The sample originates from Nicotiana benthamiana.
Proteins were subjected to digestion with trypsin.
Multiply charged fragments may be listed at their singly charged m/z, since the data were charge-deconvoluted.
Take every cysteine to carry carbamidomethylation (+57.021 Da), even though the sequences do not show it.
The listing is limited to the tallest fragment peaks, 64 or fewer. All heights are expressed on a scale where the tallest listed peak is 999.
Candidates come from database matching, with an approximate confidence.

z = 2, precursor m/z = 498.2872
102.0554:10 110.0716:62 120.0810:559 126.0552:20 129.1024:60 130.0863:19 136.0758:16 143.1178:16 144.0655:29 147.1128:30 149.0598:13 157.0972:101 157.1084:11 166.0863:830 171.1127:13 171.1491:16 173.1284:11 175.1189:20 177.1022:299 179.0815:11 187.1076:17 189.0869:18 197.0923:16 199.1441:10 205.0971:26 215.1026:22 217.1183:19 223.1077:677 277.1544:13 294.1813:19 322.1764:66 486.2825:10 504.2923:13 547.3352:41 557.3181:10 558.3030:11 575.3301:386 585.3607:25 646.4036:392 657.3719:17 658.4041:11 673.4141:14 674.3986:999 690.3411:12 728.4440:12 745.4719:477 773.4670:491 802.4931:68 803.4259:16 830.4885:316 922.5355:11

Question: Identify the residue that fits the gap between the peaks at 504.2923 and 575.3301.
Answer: Delta = 71.0378; match: alanine (A) (residue mass 71.0371).

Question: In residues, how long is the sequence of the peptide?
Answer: Residue count: 9.

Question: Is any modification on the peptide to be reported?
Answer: None to report.

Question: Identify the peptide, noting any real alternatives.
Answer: RFVTAVVGF
Probability correct: 0.99

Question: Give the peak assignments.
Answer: 166.0863: y1, 223.1077: y2, 322.1764: y3, 504.2923: b4, 575.3301: b5, 674.3986: b6, 773.4670: b7, 830.4885: b8, 205.0971: y2-H2O, 486.2825: b4-H2O, 557.3181: b5-H2O, 558.3030: b5-NH3, 657.3719: b6-NH3, 547.3352: a5, 646.4036: a6, 745.4719: a7, 802.4931: a8, 129.1024: int. VG-CO, 143.1178: int. AV-CO, 157.0972: int. VG, 171.1127: int. AV, 171.1491: int. VV-CO, 199.1441: int. VV, 120.0810: F immonium